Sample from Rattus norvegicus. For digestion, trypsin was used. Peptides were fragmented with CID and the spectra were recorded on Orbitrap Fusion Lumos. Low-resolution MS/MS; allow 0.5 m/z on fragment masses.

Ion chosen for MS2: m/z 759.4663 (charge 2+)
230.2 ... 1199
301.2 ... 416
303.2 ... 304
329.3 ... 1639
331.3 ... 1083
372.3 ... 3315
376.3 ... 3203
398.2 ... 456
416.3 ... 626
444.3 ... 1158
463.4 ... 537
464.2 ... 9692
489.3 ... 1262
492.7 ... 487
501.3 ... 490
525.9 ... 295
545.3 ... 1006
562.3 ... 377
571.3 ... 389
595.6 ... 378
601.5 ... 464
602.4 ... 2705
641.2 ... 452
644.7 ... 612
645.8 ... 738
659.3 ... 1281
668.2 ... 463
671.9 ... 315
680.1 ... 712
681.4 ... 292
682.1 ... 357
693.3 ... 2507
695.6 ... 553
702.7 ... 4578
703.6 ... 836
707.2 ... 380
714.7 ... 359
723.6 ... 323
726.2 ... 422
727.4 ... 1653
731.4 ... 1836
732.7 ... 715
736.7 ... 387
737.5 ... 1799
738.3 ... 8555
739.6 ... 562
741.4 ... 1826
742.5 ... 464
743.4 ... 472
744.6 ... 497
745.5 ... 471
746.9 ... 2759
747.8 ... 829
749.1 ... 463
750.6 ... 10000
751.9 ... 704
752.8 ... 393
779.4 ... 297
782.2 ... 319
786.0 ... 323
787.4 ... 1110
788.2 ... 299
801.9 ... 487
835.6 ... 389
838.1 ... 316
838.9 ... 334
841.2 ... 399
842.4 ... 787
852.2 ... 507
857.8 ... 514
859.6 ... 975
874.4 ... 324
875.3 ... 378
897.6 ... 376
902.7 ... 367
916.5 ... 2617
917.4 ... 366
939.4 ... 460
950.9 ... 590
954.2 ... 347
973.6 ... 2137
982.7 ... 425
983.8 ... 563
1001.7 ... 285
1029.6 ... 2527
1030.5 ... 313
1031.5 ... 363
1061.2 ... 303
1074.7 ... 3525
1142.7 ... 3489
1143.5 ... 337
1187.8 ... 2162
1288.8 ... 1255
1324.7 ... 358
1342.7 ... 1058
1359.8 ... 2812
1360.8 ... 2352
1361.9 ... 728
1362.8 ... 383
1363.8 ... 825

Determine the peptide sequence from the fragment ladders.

Converting the precursor at m/z 759.4663 (2+) to neutral mass gives 1516.918 Da.

y series, read from the C-terminus, beginning at water plus a proton (19.018):
y1 376.3: +357.3 = K(+229.16)
y2 489.3: +113.0 = L/I
y3 602.4: +113.1 = L/I
y4 731.4: +129.0 = E
y5 859.6: +128.2 = Q
y6 973.6: +114.0 = N
y7 1074.7: +101.1 = T
y8 1187.8: +113.1 = L/I
From the last y ion up to MH+: 330.1 = T with the terminal +229.16

b series from the N-terminal end, starting value H+ (1.007):
b1 331.3: +330.3 = T with the terminal +229.16
b2 444.3: +113.0 = L/I
b3 545.3: +101.0 = T
b4 659.3: +114.0 = N
b5 787.4: +128.1 = Q
b6 916.5: +129.1 = E
b7 1029.6: +113.1 = L/I
b8 1142.7: +113.1 = L/I
Taking water and the last b ion from MH+ leaves 357.2 = K(+229.16)

Result: [TMT6plex]-TLTNQELLK[TMT6plex], 1516.923 Da (calculated). The steps do not tell L from I, so the letters chosen there are not shown by the ladders.

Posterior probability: 0.99
Marked peaks: y1 at 376.3, y2 at 489.3, y3 at 602.4, y4 at 731.4, y5 at 859.6, y6 at 973.6, y7 at 1074.7, y8 at 1187.8, b1 at 331.3, b2 at 444.3, b3 at 545.3, b4 at 659.3, b5 at 787.4, b6 at 916.5, b7 at 1029.6, b8 at 1142.7, a1 at 303.2, a2 at 416.3, parent-H2O++ at 750.6, b5 isotope at 788.2, b6 isotope at 917.4, b7 isotope at 1030.5, b8 isotope at 1143.5